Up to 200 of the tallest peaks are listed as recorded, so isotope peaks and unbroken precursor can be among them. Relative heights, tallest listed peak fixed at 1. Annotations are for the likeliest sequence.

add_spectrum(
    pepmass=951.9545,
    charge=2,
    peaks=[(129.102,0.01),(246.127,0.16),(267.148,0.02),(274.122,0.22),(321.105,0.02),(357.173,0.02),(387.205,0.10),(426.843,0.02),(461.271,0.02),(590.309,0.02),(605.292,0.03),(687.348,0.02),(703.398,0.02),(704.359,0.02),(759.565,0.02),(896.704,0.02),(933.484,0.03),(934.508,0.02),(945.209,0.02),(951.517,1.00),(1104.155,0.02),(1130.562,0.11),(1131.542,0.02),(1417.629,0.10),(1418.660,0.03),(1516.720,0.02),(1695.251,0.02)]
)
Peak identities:
129.10  y(1)-H2O
246.13  a(2)
274.12  b(2)
387.21  b(3)
1130.56  y(10)
1417.63  y(13)
1516.72  y(14)
ID: C[Carbamidomethyl]ILVGDDPASHTYVNNK
Assignment confidence: high, 90%
Modifications: carbamidomethylation on C1; Formula: C81H127N23O28S; Monoisotopic mass: 1901.8942 Da; Share of listed intensity explained: 34%; Protein: methenyltetrahydrofolate cyclohydrolase (LOC113503426, A0A7E5WKH7); Residues: 70-86

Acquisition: Species listed for the study: Spodoptera frugiperda and Trichoplusia ni. Sample details: strain: High Five; material: cells; extract: tryptic peptides, high pH reversed-phase prefractionated; method: MaxQuant Andromeda peak list, HCD FTMS. The enzyme used for digestion was trypsin. Charge deconvolution was applied to those fragments whose charge was readable.